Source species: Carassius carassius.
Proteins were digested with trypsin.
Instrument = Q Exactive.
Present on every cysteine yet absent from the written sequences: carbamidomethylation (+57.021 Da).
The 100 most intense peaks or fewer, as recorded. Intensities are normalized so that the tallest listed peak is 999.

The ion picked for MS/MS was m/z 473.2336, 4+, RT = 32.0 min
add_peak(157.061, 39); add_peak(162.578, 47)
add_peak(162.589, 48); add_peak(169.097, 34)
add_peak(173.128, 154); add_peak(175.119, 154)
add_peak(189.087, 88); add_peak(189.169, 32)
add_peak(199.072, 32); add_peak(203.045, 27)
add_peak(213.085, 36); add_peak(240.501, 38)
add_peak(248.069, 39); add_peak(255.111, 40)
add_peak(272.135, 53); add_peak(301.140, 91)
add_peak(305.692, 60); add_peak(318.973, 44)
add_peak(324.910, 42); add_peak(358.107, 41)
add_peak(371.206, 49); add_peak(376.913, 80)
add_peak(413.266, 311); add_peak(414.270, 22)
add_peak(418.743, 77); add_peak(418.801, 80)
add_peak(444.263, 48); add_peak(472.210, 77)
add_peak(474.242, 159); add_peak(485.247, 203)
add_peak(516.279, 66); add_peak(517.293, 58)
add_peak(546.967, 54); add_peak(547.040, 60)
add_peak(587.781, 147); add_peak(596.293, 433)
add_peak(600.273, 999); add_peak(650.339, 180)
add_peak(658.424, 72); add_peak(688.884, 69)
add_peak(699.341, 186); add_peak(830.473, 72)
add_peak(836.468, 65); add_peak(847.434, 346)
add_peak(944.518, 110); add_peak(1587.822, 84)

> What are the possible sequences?
DRVNDVCSNGDELIRK - 99%

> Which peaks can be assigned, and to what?
- y5+, 658.424
- y7+, 830.473
- y8+, 944.518
- y9++, 516.279
- y10++, 596.293
- b2+, 272.135
- b3+, 371.206
- b4+, 485.247
- b5+, 600.273
- b6+, 699.341
- y10-NH3++, 587.781
- b2-NH3+, 255.111
- internal-CS, 248.069